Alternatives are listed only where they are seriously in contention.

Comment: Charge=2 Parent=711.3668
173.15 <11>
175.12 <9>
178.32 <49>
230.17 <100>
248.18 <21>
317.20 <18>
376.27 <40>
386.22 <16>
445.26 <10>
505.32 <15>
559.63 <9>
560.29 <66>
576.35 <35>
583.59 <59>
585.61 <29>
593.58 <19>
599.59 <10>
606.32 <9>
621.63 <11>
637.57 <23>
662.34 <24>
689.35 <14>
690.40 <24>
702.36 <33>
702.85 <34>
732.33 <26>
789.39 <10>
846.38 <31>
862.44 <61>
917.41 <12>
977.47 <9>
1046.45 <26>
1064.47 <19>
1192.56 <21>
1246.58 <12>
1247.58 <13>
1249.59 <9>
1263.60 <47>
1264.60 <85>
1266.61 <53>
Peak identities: 230.17 cleaved tag, 317.20 b1+, 376.27 y1+, 445.26 b2+, 505.32 y2+, 560.29 b3+, 576.35 y3+, 690.40 y4+, 702.36 precursor-H2O++, 702.85 precursor-NH3++, 732.33 b5+, 846.38 b6+, 862.44 y6+, 917.41 b7+, 977.47 y7+, 1046.45 b8+
Putative peptide: [+229.1629]-SQDGN[+0.9840]NAEK[+229.1629] - 98%
Calculated mass: 1420.7200 Da | Share of listed intensity explained: 48% | Backbone bonds with an ion: 7 of 8 | Species: Mus musculus | Observed mass: 1420.719 Da | Stretches of unproven order: G4-N5

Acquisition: Taxon: Mus musculus. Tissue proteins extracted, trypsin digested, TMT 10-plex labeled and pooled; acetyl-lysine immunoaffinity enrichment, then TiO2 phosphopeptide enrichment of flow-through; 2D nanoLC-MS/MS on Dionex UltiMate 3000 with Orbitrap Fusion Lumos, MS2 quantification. The sample: strain: C57BL/6J; material: quadriceps muscle; extract: TiO2 phosphopeptide enrichment (acetyl-lysine flow-through); sex: female; mixed groups: young, aged, aged + Corylin, pooled reference. Protein cleavage by trypsin. Acquisition instrument: Orbitrap Fusion Lumos.